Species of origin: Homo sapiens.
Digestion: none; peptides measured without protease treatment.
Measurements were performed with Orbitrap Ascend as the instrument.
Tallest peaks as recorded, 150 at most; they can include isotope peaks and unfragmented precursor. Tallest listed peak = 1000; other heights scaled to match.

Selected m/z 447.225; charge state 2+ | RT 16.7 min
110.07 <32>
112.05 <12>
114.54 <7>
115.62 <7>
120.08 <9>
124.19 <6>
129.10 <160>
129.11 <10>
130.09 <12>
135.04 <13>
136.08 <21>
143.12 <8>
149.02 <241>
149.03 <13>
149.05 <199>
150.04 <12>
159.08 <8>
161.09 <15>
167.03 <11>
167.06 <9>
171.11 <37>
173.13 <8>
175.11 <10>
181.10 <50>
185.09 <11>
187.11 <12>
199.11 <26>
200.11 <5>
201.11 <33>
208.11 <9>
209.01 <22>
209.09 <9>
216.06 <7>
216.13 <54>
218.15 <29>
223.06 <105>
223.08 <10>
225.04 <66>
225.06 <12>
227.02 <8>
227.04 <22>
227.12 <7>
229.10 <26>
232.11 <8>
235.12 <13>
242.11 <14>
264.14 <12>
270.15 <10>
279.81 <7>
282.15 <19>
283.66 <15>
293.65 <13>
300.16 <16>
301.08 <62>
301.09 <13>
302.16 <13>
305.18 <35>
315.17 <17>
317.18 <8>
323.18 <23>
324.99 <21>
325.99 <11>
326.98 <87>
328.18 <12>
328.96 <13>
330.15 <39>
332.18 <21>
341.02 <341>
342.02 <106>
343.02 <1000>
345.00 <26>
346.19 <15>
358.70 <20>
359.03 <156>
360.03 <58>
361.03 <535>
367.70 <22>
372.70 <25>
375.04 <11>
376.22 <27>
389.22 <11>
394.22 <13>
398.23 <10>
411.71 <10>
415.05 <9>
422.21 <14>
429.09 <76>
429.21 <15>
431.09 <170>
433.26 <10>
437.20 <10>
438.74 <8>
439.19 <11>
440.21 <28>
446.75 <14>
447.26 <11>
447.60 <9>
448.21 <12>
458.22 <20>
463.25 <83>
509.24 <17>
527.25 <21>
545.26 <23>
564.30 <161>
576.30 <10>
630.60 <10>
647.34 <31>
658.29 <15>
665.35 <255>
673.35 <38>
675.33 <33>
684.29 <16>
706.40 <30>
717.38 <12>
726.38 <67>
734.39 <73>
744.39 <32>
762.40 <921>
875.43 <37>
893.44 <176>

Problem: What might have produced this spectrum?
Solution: MPTTSASKA [0.99]

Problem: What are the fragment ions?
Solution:
| m/z | ion |
|---|---|
| 218.15 | y2+ |
| 305.18 | y3+ |
| 376.22 | y4+ |
| 463.25 | y5+ |
| 564.30 | y6+ |
| 665.35 | y7+ |
| 762.40 | y8+ |
| 229.10 | b2+ |
| 330.15 | b3+ |
| 647.34 | y7-H2O+ |
| 744.39 | y8-H2O+ |
| 372.70 | y8-H2O++ |
| 658.29 | b7-H2O+ |
| 201.11 | a2+ |
| 893.44 | p+ |
| 282.15 | PTT-H2O internal |
| 300.16 | PTT internal |
| 458.22 | PTTSA internal |
| 545.26 | PTTSAS internal |

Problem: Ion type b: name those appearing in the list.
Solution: b2 and b3.

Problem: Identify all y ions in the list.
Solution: y2, y3, y4, y5, y6, y7 and y8.

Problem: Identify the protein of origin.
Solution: Stonin-2 (STON2, Q8WXE9), residues 837 to 845.